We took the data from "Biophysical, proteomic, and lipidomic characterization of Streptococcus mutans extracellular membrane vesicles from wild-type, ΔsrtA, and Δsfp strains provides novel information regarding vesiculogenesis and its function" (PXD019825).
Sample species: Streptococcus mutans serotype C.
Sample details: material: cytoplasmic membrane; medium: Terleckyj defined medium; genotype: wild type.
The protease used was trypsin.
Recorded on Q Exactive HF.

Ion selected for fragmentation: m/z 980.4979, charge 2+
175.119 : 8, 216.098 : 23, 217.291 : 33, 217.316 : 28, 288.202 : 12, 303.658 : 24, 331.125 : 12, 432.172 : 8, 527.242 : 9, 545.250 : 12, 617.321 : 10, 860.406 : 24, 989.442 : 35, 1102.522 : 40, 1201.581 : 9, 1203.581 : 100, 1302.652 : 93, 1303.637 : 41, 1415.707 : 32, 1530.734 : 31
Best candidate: LTNTDIVTLENEEAELR (99%)
Modifications: none; Theoretical neutral mass: 1958.9797 Da; Error: +0.8 ppm; Cleavages seen: 10 of 16; Protein: DNA topoisomerase 4 subunit A (parC, A0AAX1K3Q6); Measured neutral mass: 1958.981 Da
Peak labels: 175.119 y1+; 288.202 y2+; 617.321 y5+; 860.406 y7+; 989.442 y8+; 1102.522 y9+; 1203.581 y10+; 1302.652 y11+; 1415.707 y12+; 1530.734 y13+; 545.250 b5+; 527.242 b5-H2O+; 216.098 TN internal; 331.125 NTD internal; 432.172 TNTD internal